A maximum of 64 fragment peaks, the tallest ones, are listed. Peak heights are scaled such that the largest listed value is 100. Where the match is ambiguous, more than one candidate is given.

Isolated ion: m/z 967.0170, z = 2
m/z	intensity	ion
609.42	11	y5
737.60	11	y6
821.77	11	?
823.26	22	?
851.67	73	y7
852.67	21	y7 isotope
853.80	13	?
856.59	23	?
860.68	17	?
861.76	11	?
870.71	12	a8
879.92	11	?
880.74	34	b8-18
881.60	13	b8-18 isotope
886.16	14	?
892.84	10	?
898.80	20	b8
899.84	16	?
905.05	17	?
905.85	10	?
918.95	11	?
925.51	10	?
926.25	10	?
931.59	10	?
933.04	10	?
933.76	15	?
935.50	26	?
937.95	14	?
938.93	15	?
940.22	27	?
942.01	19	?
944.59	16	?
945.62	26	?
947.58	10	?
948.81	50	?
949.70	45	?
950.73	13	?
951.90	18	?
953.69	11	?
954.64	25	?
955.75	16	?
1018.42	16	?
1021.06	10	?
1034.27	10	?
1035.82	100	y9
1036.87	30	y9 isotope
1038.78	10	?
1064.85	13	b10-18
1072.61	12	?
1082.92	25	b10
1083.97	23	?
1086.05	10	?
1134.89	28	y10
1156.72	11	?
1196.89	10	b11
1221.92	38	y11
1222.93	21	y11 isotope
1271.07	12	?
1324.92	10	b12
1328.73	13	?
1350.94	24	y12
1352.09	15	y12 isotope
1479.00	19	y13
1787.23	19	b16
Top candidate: IDLIQESVALNQYDAIK
Confidence: confident
PTMs: none
Elemental formula: C86H141N21O29
Precursor error: -0.5 ppm
Matched intensity: 44%
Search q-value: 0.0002
Precursor neutral mass: 1932.019 Da
Order taken from the database: I1-I4, A9-L10, Y13-I16

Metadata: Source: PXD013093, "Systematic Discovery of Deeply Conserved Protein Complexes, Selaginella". Derived from Selaginella moellendorffii. The sample: run type: fraction series; material: green tissue; extract: native protein extract, size exclusion chromatography; fraction: SEC fraction 04. enzyme=trypsin. Analysis was carried out on Orbitrap Fusion Lumos. Fragments were measured at unit resolution, so match them within 0.5 m/z.